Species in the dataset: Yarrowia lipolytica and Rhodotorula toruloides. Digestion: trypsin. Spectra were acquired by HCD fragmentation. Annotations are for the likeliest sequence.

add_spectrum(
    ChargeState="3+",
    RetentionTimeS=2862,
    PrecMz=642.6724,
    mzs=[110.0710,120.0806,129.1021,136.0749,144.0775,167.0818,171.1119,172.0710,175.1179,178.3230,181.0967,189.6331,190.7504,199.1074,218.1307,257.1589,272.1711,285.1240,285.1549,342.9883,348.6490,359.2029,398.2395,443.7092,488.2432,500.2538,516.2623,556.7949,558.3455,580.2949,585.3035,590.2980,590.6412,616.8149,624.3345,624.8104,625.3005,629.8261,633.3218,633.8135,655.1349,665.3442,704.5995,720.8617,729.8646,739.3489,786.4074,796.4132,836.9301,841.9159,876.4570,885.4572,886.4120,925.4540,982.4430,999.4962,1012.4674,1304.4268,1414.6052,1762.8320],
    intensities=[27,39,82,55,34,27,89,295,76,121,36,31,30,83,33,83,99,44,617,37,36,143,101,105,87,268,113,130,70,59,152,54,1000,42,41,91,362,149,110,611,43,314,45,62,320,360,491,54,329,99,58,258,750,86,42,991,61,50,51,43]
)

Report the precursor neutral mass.
Evaluating 3 × (m/z − 1.00728) gives 1924.995 Da.

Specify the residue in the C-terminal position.
Arginine, symbol R.

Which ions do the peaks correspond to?
175.12 y1 +R, 558.35 y5, 516.26 y10(2+), 580.29 y11(2+) +Q, 629.83 y12(2+) +V, 665.34 y13(2+) +A, 729.86 y14(2+) +E, 786.41 y15(2+) +L, 836.93 y16(2+) +T, 885.46 y17(2+) +P, 590.64 y17(3+), 720.86 y14-18(2+), 129.10 a2

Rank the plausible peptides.
GVPTLEAVQPSSSDGGIRR
Posterior probability: 99%
Other candidates: nothing close